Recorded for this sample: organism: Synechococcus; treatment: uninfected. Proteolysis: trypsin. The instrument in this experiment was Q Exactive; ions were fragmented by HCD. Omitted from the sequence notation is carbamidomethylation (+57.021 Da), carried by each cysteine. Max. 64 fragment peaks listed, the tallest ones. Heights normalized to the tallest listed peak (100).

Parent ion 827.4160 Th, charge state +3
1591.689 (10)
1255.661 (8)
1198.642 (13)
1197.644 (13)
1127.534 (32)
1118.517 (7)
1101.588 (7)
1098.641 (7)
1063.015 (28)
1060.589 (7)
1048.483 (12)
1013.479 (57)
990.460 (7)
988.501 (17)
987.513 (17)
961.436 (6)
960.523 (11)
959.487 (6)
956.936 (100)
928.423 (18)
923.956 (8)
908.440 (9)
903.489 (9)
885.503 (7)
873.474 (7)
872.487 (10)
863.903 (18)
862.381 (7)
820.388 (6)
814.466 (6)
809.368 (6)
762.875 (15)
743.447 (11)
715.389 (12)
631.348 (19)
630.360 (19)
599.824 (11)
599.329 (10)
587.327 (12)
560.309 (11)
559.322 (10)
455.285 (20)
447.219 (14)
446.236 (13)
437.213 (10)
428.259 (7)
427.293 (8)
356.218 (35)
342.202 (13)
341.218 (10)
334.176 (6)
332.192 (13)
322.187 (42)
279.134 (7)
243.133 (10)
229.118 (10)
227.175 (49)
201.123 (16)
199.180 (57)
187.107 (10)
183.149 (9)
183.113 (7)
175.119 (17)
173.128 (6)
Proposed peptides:
* LLEVLGESDIQEFRLEGDDFR | secure
Modified residues: none
Precursor mass error: +1.2 ppm
Share of listed intensity explained: 59%
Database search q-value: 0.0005
Residues whose order the peaks leave open: I10-Q11, E12-D18
Fragment assignments:
- 175.119: y1
- 199.180: a2
- 201.123: int. EV-CO
- 227.175: b2
- 229.118: int. EV
- 243.133: int. LE
- 322.187: y2
- 342.202: int. LEV
- 356.218: b3
- 427.293: a4
- 437.213: y3
- 455.285: b4
- 762.875: y12^2
- 820.388: y13^2
- 863.903: y14^2
- 928.423: y15^2
- 956.936: y16^2
- 990.460: y8-NH3
- 1013.479: y17^2
- 1063.015: y18^2
- 1127.534: y19^2
- 1197.644: b11
- 1198.642: b11 isotope